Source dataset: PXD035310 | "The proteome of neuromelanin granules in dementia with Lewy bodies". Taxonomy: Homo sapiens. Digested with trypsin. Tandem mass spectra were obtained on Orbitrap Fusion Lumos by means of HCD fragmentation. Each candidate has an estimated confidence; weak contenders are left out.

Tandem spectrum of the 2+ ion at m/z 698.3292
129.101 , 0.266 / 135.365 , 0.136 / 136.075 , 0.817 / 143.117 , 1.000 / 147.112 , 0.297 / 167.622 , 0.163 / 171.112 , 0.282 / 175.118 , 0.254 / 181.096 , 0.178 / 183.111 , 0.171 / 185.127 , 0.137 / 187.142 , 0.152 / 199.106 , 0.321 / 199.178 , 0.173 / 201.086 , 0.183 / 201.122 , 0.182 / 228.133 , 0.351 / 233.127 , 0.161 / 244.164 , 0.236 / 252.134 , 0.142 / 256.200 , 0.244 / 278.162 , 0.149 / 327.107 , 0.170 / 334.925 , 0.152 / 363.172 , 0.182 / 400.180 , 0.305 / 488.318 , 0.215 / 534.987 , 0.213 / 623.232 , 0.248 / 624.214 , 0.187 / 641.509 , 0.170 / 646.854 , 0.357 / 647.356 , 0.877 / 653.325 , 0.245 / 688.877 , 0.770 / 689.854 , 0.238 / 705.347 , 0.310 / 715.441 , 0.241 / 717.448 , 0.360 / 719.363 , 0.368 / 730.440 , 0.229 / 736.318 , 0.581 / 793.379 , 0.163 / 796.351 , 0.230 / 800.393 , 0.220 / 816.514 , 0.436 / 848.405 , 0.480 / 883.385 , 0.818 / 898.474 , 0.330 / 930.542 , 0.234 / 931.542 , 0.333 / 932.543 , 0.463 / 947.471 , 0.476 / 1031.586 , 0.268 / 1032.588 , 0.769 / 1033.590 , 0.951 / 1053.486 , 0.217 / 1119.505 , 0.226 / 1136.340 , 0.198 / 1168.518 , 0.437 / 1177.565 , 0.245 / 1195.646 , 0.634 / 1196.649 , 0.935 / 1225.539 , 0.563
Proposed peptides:
  [Carbamidomethyl]-LGDGLFLQC[Carbamidomethyl]C[Carbamidomethyl]R, probability 0.80
Measured neutral mass: 1394.644 Da
Matched peaks:
129.101 , 0.266 [?] / 135.365 , 0.136 [?] / 136.075 , 0.817 [?] / 143.117 , 1.000 [a1] / 147.112 , 0.297 [?] / 167.622 , 0.163 [?] / 171.112 , 0.282 [b1] / 175.118 , 0.254 [y1] / 181.096 , 0.178 [?] / 183.111 , 0.171 [?] / 185.127 , 0.137 [?] / 187.142 , 0.152 [?] / 199.106 , 0.321 [?] / 199.178 , 0.173 [?] / 201.086 , 0.183 [?] / 201.122 , 0.182 [?] / 228.133 , 0.351 [b2] / 233.127 , 0.161 [?] / 244.164 , 0.236 [?] / 252.134 , 0.142 [?] / 256.200 , 0.244 [?] / 278.162 , 0.149 [?] / 327.107 , 0.170 [?] / 334.925 , 0.152 [?] / 363.172 , 0.182 [?] / 400.180 , 0.305 [b4] / 488.318 , 0.215 [?] / 534.987 , 0.213 [?] / 623.232 , 0.248 [y4] / 624.214 , 0.187 [?] / 641.509 , 0.170 [?] / 646.854 , 0.357 [?] / 647.356 , 0.877 [?] / 653.325 , 0.245 [?] / 688.877 , 0.770 [?] / 689.854 , 0.238 [?] / 705.347 , 0.310 [?] / 715.441 , 0.241 [?] / 717.448 , 0.360 [?] / 719.363 , 0.368 [?] / 730.440 , 0.229 [?] / 736.318 , 0.581 [y5] / 793.379 , 0.163 [?] / 796.351 , 0.230 [?] / 800.393 , 0.220 [?] / 816.514 , 0.436 [?] / 848.405 , 0.480 [?] / 883.385 , 0.818 [y6] / 898.474 , 0.330 [?] / 930.542 , 0.234 [?] / 931.542 , 0.333 [?] / 932.543 , 0.463 [?] / 947.471 , 0.476 [?] / 1031.586 , 0.268 [?] / 1032.588 , 0.769 [?] / 1033.590 , 0.951 [?] / 1053.486 , 0.217 [y8] / 1119.505 , 0.226 [?] / 1136.340 , 0.198 [?] / 1168.518 , 0.437 [y9] / 1177.565 , 0.245 [?] / 1195.646 , 0.634 [?] / 1196.649 , 0.935 [?] / 1225.539 , 0.563 [y10]